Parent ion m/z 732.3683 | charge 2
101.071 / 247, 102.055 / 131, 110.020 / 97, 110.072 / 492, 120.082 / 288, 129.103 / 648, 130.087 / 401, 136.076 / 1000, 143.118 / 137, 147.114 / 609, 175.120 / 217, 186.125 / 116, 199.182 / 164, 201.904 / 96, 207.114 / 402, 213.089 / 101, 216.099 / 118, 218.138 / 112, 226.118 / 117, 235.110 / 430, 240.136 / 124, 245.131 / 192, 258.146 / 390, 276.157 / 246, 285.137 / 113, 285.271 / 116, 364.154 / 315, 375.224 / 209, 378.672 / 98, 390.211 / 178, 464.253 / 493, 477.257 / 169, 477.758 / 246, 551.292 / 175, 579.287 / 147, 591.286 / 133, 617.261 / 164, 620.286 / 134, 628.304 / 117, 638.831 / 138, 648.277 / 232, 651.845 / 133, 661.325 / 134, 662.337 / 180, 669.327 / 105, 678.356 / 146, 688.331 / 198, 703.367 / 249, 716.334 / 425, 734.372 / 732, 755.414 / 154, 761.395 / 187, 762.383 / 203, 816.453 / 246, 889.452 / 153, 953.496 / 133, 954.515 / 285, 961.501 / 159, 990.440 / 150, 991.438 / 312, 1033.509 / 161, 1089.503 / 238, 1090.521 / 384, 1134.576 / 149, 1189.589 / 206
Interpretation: YAEFHIDNVVEK
Estimated confidence: 99%
Runners-up: none in contention
Mods: none
Calculated mass: 1462.7092 Da
Error: +8.7 ppm
Cleavages seen: 9 of 11
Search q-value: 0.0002
Order taken from the database: Y1-A2, D7-N8
Peak labels: imm(E) = 102.055, imm(H) = 110.072, imm(F) = 120.082, y1-H2O = 129.103, y1-NH3 = 130.087, imm(Y) = 136.076, y1 = 147.114, a2 = 207.114, b2 = 235.110, y2-H2O = 258.146, y2 = 276.157, internal FH = 285.137, b3 = 364.154, y3 = 375.224, y8^2 = 477.257, a5 = 620.286, b5 = 648.277, y6 = 703.367, y7 = 816.453, y8 = 953.496, b8 = 990.440, b9 = 1089.503

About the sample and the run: The sample is from Saccharomyces cerevisiae. Recorded for this sample: material: mitochondria; genotype: fmp40 deletion; method: Orbitrap Exploris 480, DDA positive mode. Protease used: trypsin. Fragmentation technique: HCD.